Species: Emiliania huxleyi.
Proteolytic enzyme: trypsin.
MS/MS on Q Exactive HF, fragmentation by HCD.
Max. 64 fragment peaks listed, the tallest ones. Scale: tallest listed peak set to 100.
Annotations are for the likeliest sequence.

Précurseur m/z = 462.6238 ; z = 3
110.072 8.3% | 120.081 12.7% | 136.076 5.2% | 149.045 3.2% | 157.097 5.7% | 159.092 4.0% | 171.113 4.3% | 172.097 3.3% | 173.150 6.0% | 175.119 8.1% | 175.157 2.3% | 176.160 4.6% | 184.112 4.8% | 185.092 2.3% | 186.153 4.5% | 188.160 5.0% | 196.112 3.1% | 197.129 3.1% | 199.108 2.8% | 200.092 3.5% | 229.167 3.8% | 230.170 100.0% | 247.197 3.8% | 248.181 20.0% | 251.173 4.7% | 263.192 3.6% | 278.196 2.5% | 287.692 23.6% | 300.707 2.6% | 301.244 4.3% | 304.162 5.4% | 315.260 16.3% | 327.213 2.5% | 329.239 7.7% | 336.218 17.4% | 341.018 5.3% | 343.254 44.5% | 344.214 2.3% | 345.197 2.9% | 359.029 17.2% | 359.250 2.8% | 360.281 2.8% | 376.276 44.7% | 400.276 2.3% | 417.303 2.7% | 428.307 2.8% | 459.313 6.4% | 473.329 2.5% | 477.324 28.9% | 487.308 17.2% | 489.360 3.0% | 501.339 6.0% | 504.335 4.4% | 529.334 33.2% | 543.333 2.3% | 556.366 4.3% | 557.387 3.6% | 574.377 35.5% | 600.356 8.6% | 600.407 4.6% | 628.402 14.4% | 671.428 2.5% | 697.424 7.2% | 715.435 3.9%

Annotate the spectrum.
376.276: y1 +K[TMT6plex]
477.324: y2 +T
574.377: y3 +P
287.692: y3(2+)
671.428: y4 +P
336.218: y4(2+)
343.254: b1 +[TMT6plex]-L
529.334: b2 +W
628.402: b3 +V
715.435: b4 +S
359.250: y1-NH3
459.313: y2-H2O
556.366: y3-H2O
327.213: y4-H2O(2+)
697.424: b4-H2O
315.260: a1
501.339: a2
600.407: a3
157.097: int SP-CO
171.113: int PT-CO
185.092: int SP
199.108: int PT
159.092: immonium W
230.170: cleaved tag

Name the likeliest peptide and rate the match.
{"[TMT6plex]-LWVSPPTK[TMT6plex]": "almost certain"}

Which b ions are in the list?
b1, b2, b3 and b4.

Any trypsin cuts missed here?
None were missed.

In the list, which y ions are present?
y1, y2, y3 and y4.

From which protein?
Aconitate hydratase B (EHUX00137_LOCUS14710, A0A7S3W9P0), residues 846 to 853; number of other genes with the same peptide: 1.